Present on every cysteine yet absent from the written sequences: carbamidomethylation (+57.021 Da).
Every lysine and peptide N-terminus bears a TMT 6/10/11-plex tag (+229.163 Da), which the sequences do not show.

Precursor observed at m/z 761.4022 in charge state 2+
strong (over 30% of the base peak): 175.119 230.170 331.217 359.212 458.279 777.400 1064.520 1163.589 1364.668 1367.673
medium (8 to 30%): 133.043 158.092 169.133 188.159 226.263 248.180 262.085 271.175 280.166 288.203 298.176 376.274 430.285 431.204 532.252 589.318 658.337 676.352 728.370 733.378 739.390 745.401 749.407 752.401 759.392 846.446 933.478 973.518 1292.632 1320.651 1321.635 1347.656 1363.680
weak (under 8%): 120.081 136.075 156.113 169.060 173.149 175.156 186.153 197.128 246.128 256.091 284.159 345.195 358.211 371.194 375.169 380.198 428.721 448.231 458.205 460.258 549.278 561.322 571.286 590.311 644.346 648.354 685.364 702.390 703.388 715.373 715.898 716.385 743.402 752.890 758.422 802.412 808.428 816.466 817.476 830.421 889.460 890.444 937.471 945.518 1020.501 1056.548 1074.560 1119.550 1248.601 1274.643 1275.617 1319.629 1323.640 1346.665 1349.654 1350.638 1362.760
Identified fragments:
175.119  y1
288.203  y2
448.231  y3
549.278  y4
648.354  y5
745.401  y6
846.446  y7
933.478  y8
1064.520  y9
1163.589  y10
359.212  b1
458.279  b2
589.318  b3
676.352  b4
777.400  b5
973.518  b7
1074.560  b8
158.092  y1-17
271.175  y2-17
431.204  y3-17
532.252  y4-17
728.370  y6-17
658.337  b4-18
759.392  b5-18
1056.548  b8-18
331.217  a1
430.285  a2
561.322  a3
749.407  a5
945.518  a7
752.401  p-18^2
752.890  p-17^2
169.133  internal PV-28
197.128  internal PV
262.085  internal TC
280.166  internal TPV-18
298.176  internal TPV
375.169  internal TCL
458.205  internal PVTC
571.286  internal PVTCL
133.043  imm(C(cam))
230.170  intact tag
Peptide call: EVMSTPVTCLR
Match confidence: 99%
Mods: only the fixed ones
Elemental formula: C61[13C]4H113N16[15N]O20S2
Monoisotopic mass: 1520.7894 Da
Precursor error: +0.3 ppm
Explained intensity: 63%
Backbone bonds with an ion: 10 of 10
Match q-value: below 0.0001
Protein: H(+)/Cl(-) exchange transporter 7 (CLCN7, P51798)
Protein positions: 629-639
Organism: Homo sapiens
Neutral mass: 1520.790 Da

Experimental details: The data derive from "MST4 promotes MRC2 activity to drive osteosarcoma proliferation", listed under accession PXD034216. The sample was taken from Homo sapiens. The sample: strain: SaOS-2; material: osteosarcoma cells; tmt mix: MST4 overexpression and empty vector control, three replicates each. Digestion enzyme: trypsin. Peptides were fragmented with HCD and the spectra were recorded on Orbitrap Fusion.